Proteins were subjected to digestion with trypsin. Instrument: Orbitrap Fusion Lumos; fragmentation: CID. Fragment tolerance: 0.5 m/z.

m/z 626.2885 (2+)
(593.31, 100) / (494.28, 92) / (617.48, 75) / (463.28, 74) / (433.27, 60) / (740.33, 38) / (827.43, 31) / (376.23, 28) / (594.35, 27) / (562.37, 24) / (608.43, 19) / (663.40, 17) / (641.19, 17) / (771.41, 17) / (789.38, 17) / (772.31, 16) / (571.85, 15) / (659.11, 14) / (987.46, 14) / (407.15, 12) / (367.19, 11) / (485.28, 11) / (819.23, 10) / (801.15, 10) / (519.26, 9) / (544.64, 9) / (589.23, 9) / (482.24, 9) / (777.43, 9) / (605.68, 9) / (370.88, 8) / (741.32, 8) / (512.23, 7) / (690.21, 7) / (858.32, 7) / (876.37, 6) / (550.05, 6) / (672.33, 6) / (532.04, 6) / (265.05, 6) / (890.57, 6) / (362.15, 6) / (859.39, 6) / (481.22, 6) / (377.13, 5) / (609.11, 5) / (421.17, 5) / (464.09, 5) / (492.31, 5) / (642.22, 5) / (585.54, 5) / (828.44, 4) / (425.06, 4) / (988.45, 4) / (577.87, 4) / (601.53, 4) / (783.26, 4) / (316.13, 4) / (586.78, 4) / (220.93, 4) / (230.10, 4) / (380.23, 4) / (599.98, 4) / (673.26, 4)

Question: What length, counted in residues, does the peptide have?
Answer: Peptide length = 8 residues.

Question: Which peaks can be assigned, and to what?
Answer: {"y_1 +K[+229.1629]": 376.23, "y_2 +G": 433.27, "y_3 +C[+57.0215]": 593.31, "y_4 +F": 740.33, "y_4^2+": 370.88, "y_5 +S": 827.43, "y_6 +C[+57.0215]": 987.46, "y_6^2+": 494.28, "y_7^2+ +T": 544.64, "b_2 +YT": 265.05, "b_3 +C[+57.0215]": 425.06, "b_4 +S": 512.23, "b_5 +F": 659.11, "b_6 +C[+57.0215]": 819.23, "b_7 +G": 876.37, "y_6-H2O^2+": 485.28, "b_3-H2O": 407.15, "b_5-H2O": 641.19, "b_6-H2O": 801.15, "b_7-H2O": 858.32, "prec-H2O^2+": 617.48, "y_1 13C": 377.13, "y_3 13C": 594.35, "b_5-H2O 13C": 642.22, "y_4 13C": 741.32, "y_5 13C": 828.44, "y_6 13C": 988.45}

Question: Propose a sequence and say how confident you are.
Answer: YTC[+57.0215]SFC[+57.0215]GK[+229.1629]
Estimated probability: 99%

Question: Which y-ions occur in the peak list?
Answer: y1, y2, y3, y4, y5, y6 and y7.